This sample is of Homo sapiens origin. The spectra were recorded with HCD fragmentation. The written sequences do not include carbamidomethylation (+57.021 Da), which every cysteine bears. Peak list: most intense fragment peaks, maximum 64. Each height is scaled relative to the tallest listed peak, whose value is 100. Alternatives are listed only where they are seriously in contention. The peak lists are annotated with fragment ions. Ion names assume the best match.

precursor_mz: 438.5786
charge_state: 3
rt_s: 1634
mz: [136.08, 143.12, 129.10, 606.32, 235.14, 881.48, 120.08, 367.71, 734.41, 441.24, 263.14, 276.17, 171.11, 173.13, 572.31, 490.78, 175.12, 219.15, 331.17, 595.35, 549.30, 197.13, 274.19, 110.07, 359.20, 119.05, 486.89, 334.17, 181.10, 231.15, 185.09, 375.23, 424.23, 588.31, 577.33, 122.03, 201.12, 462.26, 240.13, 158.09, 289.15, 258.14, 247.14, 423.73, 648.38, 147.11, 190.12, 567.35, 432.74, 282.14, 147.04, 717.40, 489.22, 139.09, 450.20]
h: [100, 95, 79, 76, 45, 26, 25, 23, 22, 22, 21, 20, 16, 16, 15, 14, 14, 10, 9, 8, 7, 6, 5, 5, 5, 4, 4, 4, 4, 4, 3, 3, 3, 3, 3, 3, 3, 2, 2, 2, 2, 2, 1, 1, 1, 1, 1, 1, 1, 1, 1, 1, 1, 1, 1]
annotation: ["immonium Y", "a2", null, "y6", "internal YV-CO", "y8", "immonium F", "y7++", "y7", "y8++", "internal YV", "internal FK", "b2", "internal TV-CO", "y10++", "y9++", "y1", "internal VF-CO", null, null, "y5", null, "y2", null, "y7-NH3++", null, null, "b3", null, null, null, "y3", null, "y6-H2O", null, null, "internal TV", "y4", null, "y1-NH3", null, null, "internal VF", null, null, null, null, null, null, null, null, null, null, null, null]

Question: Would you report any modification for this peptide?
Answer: No, none to report.

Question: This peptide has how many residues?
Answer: Length: 12 residues.

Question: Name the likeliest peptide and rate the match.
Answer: {"GLYVFKGSSTVR": 0.99}